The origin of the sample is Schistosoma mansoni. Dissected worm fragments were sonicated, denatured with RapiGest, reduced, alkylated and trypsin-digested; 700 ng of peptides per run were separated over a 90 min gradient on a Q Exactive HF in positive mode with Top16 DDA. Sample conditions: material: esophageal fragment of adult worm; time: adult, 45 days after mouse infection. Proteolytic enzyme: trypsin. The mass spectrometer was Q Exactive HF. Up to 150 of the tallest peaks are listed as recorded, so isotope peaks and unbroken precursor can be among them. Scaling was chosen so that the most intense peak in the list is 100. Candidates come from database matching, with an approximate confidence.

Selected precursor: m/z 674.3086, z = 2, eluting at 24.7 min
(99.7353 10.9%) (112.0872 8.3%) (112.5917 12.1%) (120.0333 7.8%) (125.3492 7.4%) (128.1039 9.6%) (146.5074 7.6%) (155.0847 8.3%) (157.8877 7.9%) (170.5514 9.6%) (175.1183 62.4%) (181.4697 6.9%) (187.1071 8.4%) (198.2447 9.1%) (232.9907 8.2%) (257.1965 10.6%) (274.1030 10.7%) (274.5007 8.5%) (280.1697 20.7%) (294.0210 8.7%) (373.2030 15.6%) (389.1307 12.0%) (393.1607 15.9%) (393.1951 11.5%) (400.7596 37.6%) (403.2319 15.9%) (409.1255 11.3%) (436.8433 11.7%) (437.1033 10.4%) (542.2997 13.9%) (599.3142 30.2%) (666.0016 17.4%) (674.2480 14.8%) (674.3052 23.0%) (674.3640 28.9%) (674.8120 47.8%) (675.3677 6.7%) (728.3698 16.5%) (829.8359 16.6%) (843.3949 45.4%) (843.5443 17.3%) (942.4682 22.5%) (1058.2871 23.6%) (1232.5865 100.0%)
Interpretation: DGTDVDADRVER, secure
Mods: none
Calculated monoisotopic mass: 1346.6062 Da
Error: -2.7 ppm
Explained intensity: 40%
Bonds covered: 6 of 11
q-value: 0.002
Species: Schistosoma mansoni
Measured neutral mass: 1346.603 Da
Stretches of unproven order: G2-T3, V5-D6, A7-R9, V10-E11
Peak identities: {"112.0872": "immonium R-NH3", "175.1183": "y1", "274.1030": "b3", "373.2030": "y6^2", "389.1307": "b4", "403.2319": "y3", "542.2997": "y4-NH3", "728.3698": "y6-NH3", "843.3949": "y7-NH3", "942.4682": "y8-NH3", "1232.5865": "y11"}